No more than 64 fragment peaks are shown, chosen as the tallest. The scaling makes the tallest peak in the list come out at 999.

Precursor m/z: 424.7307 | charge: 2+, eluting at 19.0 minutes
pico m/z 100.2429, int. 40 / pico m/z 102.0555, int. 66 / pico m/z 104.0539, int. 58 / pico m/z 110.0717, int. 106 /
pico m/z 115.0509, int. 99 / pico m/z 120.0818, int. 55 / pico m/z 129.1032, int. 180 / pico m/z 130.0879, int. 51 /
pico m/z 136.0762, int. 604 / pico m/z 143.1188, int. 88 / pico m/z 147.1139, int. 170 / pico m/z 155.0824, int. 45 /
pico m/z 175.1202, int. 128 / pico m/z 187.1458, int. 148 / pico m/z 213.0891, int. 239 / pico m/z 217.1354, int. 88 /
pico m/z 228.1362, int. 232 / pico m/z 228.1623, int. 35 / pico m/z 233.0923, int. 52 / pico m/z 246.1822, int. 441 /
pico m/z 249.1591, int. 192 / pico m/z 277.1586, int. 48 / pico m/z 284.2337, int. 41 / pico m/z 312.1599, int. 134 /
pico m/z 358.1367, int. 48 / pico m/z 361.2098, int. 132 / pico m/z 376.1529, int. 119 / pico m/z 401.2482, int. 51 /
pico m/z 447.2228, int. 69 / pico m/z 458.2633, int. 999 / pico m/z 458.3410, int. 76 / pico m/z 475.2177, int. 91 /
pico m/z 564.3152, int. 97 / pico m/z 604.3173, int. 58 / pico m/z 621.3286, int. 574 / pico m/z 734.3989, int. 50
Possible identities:
* GGLYPDVK (confidence 0.99)
Elemental formula: C39H61N9O12 | Calculated monoisotopic mass: 847.4440 Da | Observed mass: 847.447 Da | Peptide ends: one end was not made by the enzyme | Residues the ladder does not order: none
Peaks accounted for: 458.2633 = y4 | 136.0762 = imm(Y) | 621.3286 = y5 | 246.1822 = y2 | 213.0891 = int PD | 228.1362 = b3 | 249.1591 = int LY-CO | 129.1032 = y1-H2O | 147.1139 = y1 | 312.1599 = int PDV | 361.2098 = y3 | 376.1529 = int YPD | 115.0509 = b2 | 475.2177 = int YPDV | 130.0879 = y1-NH3 | 277.1586 = int LY

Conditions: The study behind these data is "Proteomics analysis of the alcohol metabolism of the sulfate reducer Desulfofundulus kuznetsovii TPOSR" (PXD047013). Sample: Desulfofundulus sp. TPOSR. Digestion was done with trypsin. Mass spectrometer Orbitrap Exploris 480, fragmentation HCD.